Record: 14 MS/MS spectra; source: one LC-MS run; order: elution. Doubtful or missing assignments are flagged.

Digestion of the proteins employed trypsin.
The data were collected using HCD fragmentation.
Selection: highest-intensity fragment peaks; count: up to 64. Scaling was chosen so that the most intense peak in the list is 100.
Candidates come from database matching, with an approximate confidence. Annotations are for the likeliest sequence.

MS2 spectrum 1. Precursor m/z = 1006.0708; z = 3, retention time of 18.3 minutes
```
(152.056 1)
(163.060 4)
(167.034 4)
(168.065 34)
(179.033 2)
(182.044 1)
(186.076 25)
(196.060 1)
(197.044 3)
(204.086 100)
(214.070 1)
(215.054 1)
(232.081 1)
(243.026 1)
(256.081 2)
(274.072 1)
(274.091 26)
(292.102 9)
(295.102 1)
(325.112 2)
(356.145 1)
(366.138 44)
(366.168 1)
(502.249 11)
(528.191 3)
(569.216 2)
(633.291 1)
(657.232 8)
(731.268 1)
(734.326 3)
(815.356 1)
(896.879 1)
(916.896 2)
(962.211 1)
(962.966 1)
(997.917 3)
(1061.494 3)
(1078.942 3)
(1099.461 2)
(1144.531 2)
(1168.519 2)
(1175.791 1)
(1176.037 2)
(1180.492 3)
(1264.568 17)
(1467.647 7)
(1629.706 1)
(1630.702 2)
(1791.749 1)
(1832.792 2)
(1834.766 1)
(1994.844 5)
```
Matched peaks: no assignments
ID: no peptide assigned

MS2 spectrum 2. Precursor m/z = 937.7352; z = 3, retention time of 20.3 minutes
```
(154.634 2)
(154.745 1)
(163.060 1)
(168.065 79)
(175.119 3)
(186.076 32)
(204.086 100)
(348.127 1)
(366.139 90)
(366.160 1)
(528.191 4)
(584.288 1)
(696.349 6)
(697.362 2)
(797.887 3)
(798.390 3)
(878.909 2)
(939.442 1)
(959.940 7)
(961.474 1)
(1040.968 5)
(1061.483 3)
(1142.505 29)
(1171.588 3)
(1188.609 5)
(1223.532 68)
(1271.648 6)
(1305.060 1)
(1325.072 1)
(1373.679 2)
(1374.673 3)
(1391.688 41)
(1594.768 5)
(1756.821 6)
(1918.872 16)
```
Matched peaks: HexNAc-2H2O oxonium = 168.065, y_1 = 175.119, HexNAc-H2O oxonium = 186.076, HexNAc oxonium = 204.086, HexHexNAc oxonium = 366.139, Hex2HexNAc oxonium = 528.191, y_5 = 584.288, Y1^2+ = 696.349, y_6 = 697.362, Y2^2+ = 797.887, Y2^2+ 13C = 798.390, Y3^2+ = 878.909, Y4^2+ = 959.940, y_8 = 961.474, Y5^2+ = 1040.968, Y0 = 1188.609, Y1 = 1391.688, Y2 = 1594.768, Y3 = 1756.821, Y4 = 1918.872
ID: LN[Glycan:HexNAc4Hex5]YTLSQGHR
Conf.: probable, 90%
Other contenders: nothing close

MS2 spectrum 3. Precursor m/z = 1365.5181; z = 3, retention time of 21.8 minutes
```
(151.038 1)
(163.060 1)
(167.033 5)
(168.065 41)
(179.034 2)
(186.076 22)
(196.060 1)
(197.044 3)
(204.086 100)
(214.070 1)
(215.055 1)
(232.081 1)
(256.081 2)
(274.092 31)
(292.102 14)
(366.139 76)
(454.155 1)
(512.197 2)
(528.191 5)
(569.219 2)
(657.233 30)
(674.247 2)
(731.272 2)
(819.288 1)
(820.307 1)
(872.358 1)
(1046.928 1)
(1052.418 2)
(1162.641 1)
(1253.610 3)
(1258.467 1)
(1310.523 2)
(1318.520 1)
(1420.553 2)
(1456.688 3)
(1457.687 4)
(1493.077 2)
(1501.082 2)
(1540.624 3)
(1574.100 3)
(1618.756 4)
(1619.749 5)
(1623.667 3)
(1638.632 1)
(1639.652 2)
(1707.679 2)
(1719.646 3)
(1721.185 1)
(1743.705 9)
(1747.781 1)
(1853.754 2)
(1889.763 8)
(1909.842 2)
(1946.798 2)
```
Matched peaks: no assignments
ID: not identified

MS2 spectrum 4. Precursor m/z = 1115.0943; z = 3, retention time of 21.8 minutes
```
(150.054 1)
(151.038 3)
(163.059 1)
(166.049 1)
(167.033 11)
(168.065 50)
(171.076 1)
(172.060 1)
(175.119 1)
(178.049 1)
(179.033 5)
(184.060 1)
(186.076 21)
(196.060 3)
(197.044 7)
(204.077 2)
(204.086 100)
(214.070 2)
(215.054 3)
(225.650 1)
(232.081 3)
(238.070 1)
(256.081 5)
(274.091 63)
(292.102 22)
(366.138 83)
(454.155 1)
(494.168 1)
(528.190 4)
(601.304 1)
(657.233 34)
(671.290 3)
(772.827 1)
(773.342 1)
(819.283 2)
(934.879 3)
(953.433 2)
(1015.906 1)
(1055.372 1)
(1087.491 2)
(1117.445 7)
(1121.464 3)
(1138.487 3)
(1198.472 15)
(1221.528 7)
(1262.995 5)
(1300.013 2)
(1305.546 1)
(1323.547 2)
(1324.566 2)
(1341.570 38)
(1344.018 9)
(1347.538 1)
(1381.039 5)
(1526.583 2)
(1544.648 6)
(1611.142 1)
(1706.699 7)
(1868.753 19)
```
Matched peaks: HexNAc-2H2O oxonium = 168.065, y_1 = 175.119, HexNAc-H2O oxonium = 186.076, HexNAc oxonium = 204.086, NeuAc-H2O oxonium = 274.091, NeuAc oxonium = 292.102, HexHexNAc oxonium = 366.138, b_4 = 494.168, Hex2HexNAc oxonium = 528.190, HexHexNAcNeuAc oxonium = 657.233, Y1^2+ = 671.290, Y2^2+ = 772.827, Y4^2+ = 934.879, Y5^2+ = 1015.906, Y0 = 1138.487, Y1 = 1341.570, Y2 = 1544.648, Y3 = 1706.699, Y4 = 1868.753
ID: FGC[Carbamidomethyl]EIENN[Glycan:HexNAc4Hex5NeuAc2]R
Conf.: probable, 90%
Other contenders: nothing close

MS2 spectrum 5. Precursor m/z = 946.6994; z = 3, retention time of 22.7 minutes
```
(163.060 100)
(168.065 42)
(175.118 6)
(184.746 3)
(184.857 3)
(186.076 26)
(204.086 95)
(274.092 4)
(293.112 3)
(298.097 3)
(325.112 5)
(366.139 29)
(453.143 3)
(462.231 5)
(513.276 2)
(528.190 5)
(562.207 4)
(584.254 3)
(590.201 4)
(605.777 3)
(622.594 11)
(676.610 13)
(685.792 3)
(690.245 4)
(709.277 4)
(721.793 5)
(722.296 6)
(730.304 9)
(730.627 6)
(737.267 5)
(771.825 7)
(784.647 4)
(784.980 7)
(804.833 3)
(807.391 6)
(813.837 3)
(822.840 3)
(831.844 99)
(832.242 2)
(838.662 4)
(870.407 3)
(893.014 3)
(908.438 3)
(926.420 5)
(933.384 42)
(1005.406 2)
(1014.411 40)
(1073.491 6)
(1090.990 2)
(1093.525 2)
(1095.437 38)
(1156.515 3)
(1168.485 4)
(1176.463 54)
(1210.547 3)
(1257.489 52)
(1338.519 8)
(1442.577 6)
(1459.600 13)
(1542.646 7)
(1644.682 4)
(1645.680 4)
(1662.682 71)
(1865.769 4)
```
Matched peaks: HexNAc-2H2O oxonium = 168.065, y_1 = 175.118, HexNAc-H2O oxonium = 186.076, HexNAc oxonium = 204.086, b_2 = 293.112, int C[Carbamidomethyl]H = 298.097, HexHexNAc oxonium = 366.139, b_3 = 453.143, y_4 = 462.231, Hex2HexNAc oxonium = 528.190, a_4 = 562.207, y_9^2+ = 584.254, b_4 = 590.201, Y2^3+ = 622.594, Y3^3+ = 676.610, a_5 = 709.277, Y0^2+ = 730.304, Y4^3+ = 730.627, b_5 = 737.267, Y5^3+ = 784.647, Y5^3+ 13C = 784.980, Y1^2+ = 831.844, y_7 = 870.407, Y2^2+ = 933.384, Y3^2+ = 1014.411, Y4^2+ = 1095.437, Y5^2+ = 1176.463, Y0 = 1459.600, Y1 = 1662.682, Y2 = 1865.769
ID: YEC[Carbamidomethyl]HFFNGTER carrying about 1378 Da of N-glycan of unsettled composition
Conf.: probable, 90%
Other contenders: nothing close

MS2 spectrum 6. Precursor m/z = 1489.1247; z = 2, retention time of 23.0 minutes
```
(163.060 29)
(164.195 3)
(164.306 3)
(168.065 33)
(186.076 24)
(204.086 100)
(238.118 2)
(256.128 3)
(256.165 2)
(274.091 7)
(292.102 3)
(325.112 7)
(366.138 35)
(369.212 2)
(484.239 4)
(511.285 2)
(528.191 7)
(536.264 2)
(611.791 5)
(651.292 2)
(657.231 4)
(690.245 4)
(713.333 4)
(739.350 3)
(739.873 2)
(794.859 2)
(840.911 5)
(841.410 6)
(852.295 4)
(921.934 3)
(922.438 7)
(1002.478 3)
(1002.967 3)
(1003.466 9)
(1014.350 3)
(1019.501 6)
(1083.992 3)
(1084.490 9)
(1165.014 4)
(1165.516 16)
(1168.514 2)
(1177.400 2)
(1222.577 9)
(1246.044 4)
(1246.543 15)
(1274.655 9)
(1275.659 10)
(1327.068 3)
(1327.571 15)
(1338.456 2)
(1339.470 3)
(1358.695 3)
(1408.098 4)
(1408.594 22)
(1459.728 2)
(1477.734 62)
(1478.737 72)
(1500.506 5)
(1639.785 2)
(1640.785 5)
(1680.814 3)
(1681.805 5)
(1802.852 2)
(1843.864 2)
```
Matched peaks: HexNAc-2H2O oxonium = 168.065, HexNAc-H2O oxonium = 186.076, HexNAc oxonium = 204.086, int PSA-H2O = 238.118, int PSA = 256.128, b_3 = 256.165, HexHexNAc oxonium = 366.138, int AIPS = 369.212, int PSALD = 484.239, b_6 = 511.285, Hex2HexNAc oxonium = 528.191, y_5 = 536.264, y_6 = 651.292, Y2^2+ = 840.911, Y2^2+ 13C = 841.410, Y3^2+ = 921.934, y_9 = 922.438, y_10-NH3 = 1002.478, Y4^2+ = 1002.967, y_10 = 1019.501, Y5^2+ = 1083.992, Y0 = 1274.655, Y0 13C = 1275.659, Y1 = 1477.734, Y1 13C = 1478.737, Y2 = 1680.814, Y2 13C = 1681.805
ID: AAIPSALDTNSSK plus an N-glycan near 1703 Da; its composition is open
Conf.: probable, 90%
Other contenders: nothing close

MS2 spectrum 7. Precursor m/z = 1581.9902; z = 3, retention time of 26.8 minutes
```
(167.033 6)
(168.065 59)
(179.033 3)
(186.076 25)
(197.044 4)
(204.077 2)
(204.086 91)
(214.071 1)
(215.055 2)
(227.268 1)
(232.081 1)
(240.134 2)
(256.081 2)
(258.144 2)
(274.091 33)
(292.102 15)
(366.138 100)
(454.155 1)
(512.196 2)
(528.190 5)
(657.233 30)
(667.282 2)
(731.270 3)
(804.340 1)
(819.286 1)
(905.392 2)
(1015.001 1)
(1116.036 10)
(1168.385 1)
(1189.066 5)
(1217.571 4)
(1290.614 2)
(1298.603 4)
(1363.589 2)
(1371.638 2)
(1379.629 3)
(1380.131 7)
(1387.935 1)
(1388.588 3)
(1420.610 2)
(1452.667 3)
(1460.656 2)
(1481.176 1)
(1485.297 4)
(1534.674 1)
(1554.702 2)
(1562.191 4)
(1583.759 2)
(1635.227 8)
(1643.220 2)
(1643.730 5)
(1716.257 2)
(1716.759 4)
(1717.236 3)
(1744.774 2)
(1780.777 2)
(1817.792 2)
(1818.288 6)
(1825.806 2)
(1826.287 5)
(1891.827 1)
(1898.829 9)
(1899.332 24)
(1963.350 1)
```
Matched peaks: HexNAc-2H2O oxonium = 168.065, HexNAc-H2O oxonium = 186.076, HexNAc oxonium = 204.086, b_3-H2O = 240.134, b_3 = 258.144, NeuAc-H2O oxonium = 274.091, NeuAc oxonium = 292.102, HexHexNAc oxonium = 366.138, HexHexNAcFuc oxonium = 512.196, Hex2HexNAc oxonium = 528.190, HexHexNAcNeuAc oxonium = 657.233, y_6 = 667.282, y_7 = 804.340, y_8 = 905.392, Y1^2+ = 1116.036, Y1+Fuc^2+ = 1189.066, Y2^2+ = 1217.571, Y2+Fuc^2+ = 1290.614, Y3^2+ = 1298.603, Y4^2+ = 1379.629, Y4^2+ 13C = 1380.131, Y5^2+ = 1460.656
ID: VASVININPN[Glycan:HexNAc5Hex6Fuc1NeuAc2]TTHSTGSC[Carbamidomethyl]R
Conf.: probable, 90%
Other contenders: nothing close

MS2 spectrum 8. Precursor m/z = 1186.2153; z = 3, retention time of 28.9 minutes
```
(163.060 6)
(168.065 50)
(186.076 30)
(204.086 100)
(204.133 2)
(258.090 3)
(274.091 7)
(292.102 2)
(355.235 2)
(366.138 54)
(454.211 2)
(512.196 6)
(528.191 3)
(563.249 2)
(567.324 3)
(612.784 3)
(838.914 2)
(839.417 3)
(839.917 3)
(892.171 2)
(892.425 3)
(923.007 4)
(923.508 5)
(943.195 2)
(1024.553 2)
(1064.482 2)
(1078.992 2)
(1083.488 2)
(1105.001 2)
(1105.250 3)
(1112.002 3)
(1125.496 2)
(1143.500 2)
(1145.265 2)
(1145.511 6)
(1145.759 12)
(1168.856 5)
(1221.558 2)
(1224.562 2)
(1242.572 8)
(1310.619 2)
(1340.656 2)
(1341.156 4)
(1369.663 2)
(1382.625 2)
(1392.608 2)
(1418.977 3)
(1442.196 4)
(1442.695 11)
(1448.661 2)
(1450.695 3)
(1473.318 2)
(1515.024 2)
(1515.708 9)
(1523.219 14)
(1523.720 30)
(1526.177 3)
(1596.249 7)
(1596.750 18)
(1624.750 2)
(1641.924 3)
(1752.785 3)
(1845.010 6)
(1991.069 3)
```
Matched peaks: no assignments
ID: unknown

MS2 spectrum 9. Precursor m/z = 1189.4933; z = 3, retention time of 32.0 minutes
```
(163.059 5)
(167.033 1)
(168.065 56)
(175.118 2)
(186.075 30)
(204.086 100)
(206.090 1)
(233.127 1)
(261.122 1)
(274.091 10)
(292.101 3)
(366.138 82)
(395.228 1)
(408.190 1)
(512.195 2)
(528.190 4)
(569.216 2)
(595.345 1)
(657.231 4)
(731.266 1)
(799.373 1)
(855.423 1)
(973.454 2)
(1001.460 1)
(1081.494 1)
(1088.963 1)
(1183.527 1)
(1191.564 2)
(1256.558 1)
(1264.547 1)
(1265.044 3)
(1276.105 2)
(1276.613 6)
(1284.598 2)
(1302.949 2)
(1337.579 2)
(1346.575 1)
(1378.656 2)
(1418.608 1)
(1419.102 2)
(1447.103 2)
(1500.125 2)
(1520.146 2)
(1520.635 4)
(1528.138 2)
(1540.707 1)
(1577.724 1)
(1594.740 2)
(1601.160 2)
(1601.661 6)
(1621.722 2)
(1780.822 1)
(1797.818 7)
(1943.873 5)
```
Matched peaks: no assignments
ID: no confident match

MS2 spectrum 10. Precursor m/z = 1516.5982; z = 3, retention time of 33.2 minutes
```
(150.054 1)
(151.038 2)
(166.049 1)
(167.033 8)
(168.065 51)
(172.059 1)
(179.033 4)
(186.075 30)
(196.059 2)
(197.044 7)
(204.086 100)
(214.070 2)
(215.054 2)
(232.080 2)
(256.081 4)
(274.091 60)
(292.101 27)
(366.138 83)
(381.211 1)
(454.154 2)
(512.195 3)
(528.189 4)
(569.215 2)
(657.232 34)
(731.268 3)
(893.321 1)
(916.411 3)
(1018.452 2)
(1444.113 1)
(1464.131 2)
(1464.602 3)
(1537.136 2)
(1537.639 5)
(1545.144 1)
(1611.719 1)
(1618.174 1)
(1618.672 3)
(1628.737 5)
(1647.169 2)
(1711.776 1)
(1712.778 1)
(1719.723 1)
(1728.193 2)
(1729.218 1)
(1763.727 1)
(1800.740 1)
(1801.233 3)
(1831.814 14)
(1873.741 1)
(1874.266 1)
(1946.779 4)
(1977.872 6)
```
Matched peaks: no assignments
ID: no reliable match

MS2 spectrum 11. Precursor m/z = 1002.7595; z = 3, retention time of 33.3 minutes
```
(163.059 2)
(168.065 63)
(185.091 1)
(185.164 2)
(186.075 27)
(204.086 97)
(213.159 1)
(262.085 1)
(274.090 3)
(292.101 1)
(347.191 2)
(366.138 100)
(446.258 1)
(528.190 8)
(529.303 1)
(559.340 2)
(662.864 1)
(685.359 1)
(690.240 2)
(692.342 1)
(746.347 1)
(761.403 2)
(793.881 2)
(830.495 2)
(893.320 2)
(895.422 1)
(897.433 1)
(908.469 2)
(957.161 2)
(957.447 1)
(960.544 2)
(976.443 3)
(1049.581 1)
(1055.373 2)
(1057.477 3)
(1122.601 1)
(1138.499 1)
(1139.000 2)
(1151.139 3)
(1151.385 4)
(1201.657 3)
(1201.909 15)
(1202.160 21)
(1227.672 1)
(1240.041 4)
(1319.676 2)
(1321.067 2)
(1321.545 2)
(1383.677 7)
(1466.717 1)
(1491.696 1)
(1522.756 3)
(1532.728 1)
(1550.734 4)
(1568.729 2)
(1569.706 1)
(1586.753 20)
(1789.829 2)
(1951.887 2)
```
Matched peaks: HexNAc-2H2O oxonium = 168.065, int LV-CO = 185.164, HexNAc-H2O oxonium = 186.075, HexNAc oxonium = 204.086, int LV = 213.159, b_2 = 262.085, y_3 = 347.191, HexHexNAc oxonium = 366.138, y_4 = 446.258, Hex2HexNAc oxonium = 528.190, y_5 = 559.340, Y0^2+ = 692.342, y_7 = 761.403, Y1^2+ = 793.881, Y2^2+ = 895.422, y_8 = 908.469, Y3^2+ = 976.443, Y4^2+ = 1057.477, y_10 = 1122.601, Y5^2+ = 1138.499, Y5^2+ 13C = 1139.000, Y0 = 1383.677, Y1 = 1586.753, Y2 = 1789.829, Y3 = 1951.887
ID: NM[Oxidation]TLFSDLVAEK plus an N-glycan near 1623 Da; its composition is open
Conf.: probable, 90%
Other contenders: nothing close

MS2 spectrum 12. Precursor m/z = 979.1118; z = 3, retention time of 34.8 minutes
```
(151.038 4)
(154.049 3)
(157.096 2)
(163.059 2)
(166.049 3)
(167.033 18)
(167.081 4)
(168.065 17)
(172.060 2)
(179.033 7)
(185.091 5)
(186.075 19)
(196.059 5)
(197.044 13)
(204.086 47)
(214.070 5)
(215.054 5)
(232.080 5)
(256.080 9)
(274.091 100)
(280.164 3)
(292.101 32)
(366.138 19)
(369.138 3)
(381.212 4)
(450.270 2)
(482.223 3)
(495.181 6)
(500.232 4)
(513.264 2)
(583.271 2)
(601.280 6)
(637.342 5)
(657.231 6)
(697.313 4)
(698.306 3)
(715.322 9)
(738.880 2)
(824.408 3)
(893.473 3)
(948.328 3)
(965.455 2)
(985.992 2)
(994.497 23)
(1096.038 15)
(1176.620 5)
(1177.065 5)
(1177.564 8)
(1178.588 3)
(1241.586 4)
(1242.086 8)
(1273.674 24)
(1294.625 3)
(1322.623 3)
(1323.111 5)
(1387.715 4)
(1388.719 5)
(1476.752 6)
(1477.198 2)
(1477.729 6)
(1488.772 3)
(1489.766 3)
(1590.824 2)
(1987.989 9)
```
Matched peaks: no assignments
ID: no confident match

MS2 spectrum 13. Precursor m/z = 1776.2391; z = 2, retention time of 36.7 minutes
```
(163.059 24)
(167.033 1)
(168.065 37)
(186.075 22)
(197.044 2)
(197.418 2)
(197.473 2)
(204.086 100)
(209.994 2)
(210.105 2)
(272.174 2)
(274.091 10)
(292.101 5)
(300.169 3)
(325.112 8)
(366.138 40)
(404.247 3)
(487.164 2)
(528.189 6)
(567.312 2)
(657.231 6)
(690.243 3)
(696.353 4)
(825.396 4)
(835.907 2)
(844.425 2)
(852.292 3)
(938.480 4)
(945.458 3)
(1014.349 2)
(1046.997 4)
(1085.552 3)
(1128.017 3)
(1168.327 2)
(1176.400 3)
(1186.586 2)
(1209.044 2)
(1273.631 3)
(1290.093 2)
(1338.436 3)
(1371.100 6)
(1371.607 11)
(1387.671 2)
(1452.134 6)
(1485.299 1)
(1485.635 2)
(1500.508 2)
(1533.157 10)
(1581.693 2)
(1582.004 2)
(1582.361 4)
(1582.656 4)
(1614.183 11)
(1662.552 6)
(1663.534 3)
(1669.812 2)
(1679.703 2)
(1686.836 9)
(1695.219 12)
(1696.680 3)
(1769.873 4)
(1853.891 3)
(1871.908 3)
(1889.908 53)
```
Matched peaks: HexNAc-2H2O oxonium = 168.065, HexNAc-H2O oxonium = 186.075, HexNAc oxonium = 204.086, a_2 = 272.174, b_2 = 300.169, HexHexNAc oxonium = 366.138, y_4 = 404.247, Hex2HexNAc oxonium = 528.189, y_5 = 567.312, y_6 = 696.353, y_7 = 825.396, b_7-H2O = 844.425, y_8 = 938.480, Y1^2+ = 945.458, Y2^2+ = 1046.997, y_9 = 1085.552, Y3^2+ = 1128.017, y_10 = 1186.586, Y4^2+ = 1209.044, y_11 = 1273.631, y_12 = 1387.671, Y0 = 1686.836, Y1 = 1889.908
ID: LWNSTFLEEYSAVK, glycosylated (about 1865 Da of glycan, composition uncertain)
Conf.: probable, 90%
Other contenders: nothing close

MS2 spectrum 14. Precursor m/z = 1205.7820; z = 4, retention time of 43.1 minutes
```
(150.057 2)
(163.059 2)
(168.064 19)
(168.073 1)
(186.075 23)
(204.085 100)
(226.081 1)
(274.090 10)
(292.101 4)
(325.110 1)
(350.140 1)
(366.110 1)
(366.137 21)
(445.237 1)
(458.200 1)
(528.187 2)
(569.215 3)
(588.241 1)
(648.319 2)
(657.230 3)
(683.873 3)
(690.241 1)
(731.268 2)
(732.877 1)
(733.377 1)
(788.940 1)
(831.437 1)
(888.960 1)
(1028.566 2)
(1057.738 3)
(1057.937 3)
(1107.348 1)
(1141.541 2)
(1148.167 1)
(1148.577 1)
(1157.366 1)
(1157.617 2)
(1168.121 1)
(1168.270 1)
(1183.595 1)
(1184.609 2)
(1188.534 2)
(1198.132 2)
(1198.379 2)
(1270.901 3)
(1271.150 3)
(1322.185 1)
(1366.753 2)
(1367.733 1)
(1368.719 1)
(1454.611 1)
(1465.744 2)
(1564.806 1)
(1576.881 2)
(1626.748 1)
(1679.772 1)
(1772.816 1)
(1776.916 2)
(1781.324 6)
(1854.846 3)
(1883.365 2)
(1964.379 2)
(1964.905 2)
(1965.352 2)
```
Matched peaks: no assignments
ID: unidentified